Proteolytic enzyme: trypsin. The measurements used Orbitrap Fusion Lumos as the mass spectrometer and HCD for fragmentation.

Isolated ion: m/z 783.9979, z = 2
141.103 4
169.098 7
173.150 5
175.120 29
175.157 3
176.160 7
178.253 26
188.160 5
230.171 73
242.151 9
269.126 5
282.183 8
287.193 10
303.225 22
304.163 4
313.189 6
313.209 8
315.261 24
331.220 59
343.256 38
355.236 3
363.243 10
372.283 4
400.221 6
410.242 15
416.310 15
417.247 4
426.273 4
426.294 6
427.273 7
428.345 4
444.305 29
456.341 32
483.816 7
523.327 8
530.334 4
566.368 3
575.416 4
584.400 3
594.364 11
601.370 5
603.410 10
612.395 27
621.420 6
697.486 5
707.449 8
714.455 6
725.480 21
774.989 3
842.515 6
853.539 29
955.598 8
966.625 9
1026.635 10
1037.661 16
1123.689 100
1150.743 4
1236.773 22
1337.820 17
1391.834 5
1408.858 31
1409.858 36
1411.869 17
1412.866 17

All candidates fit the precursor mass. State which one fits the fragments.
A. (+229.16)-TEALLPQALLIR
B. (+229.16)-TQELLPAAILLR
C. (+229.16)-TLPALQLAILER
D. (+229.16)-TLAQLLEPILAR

C = (+229.16)-TLPALQLAILER.

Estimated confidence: 99%
Identified fragments: 175.120 (y1); 304.163 (y2); 417.247 (y3); 530.334 (y4); 601.370 (y5); 714.455 (y6); 842.515 (y7); 955.598 (y8); 1026.635 (y9); 1123.689 (y10); 1236.773 (y11); 331.220 (b1); 444.305 (b2); 612.395 (b4); 725.480 (b5); 853.539 (b6); 966.625 (b7); 1037.661 (b8); 1150.743 (b9); 400.221 (y3-NH3); 426.294 (b2-H2O); 303.225 (a1); 416.310 (a2); 584.400 (a4); 697.486 (a5); 774.989 (parent-H2O++); 141.103 (internal PA-CO); 169.098 (internal PA); 242.151 (internal LQ); 282.183 (internal LPA); 313.189 (internal ALQ); 355.236 (internal LQL); 410.242 (internal PALQ); 426.273 (internal ALQL); 523.327 (internal PALQL); 594.364 (internal PALQLA); 230.171 (intact tag)